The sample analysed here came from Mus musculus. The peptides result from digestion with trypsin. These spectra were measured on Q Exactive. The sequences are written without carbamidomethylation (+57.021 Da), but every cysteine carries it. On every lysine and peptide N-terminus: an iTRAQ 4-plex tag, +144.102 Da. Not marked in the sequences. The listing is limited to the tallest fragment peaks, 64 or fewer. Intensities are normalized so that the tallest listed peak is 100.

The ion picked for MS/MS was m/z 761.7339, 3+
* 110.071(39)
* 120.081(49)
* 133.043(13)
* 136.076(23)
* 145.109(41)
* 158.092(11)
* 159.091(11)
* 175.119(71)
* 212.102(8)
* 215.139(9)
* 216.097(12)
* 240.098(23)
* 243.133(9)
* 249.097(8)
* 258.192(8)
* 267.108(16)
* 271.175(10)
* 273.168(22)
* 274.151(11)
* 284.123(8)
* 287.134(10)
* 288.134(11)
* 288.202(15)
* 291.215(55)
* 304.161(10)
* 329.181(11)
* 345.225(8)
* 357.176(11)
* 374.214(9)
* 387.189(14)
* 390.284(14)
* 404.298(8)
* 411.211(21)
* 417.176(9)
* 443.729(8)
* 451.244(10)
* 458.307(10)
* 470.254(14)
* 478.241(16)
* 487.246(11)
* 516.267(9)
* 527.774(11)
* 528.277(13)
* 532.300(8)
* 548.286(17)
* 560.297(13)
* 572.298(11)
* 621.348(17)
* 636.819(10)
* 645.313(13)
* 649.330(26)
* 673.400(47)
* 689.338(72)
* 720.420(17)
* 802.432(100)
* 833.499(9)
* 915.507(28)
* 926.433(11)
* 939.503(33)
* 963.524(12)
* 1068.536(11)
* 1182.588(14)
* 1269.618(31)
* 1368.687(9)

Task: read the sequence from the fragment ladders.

A precursor at m/z 761.7339 with charge 3+ means a neutral mass of 2282.180 Da.

y series, C-terminal residue first, counted from water plus a proton (19.018):
y1 175.119: +156.101 = R
y2 288.202: +113.083 = L/I
y4 458.307: +170.105 = a gap consistent with A + V, or G + L/I
y6 673.400: +215.093 = a gap consistent with N + T, or Q + S
y8 939.503: +266.103 = a gap consistent with E + H
y9 1068.536: +129.033 = E
y10 1182.588: +114.052 = N
y11 1269.618: +87.030 = S
y12 1368.687: +99.069 = V
From: last y ion; to: whole peptide (MH+); difference: 914.50 = an unassigned stretch

The b-ion series, read from the N-terminus, with a start of 1.007 (one proton):
b1 273.168: +272.161 = Q with the terminal +144.10
b2 374.214: +101.046 = T
b3 560.297: +186.083 = W
b4 689.338: +129.041 = E
b6 915.507: +226.169 = a mass that would fit L/I + L/I

Sequence with mass gaps: QTWE<226.169>VSNE<266.103><215.093><170.105>LR. Each L may be isoleucine.

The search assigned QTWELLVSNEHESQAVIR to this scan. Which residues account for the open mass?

LL weighs 226.168, for the gap of 226.169.
HE weighs 266.102, for the gap of 266.103.
SQ weighs 215.091, for the gap of 215.093.
AV weighs 170.106, for the gap of 170.105.
Total: 2282.178 Da calculated, 2282.180 Da from the precursor.

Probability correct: 99%
Ions assigned: [(110.071, "Imm-H"), (145.109, "intact tag"), (158.092, "y_1-NH3"), (159.091, "Imm-W"), (175.119, "y_1"), (215.139, "int EL-CO"), (216.097, "int SQ"), (243.133, "int EL"), (249.097, "int EH-H2O"), (267.108, "int EH"), (271.175, "y_2-NH3"), (273.168, "b_1"), (287.134, "int SQA"), (288.134, "int TW"), (288.202, "y_2"), (374.214, "b_2"), (417.176, "int TWE"), (458.307, "y_4"), (470.254, "y_8^2+"), (532.300, "a_3"), (560.297, "b_3"), (673.400, "y_6"), (689.338, "b_4"), (915.507, "b_6"), (939.503, "y_8"), (1068.536, "y_9"), (1182.588, "y_10"), (1269.618, "y_11"), (1368.687, "y_12")]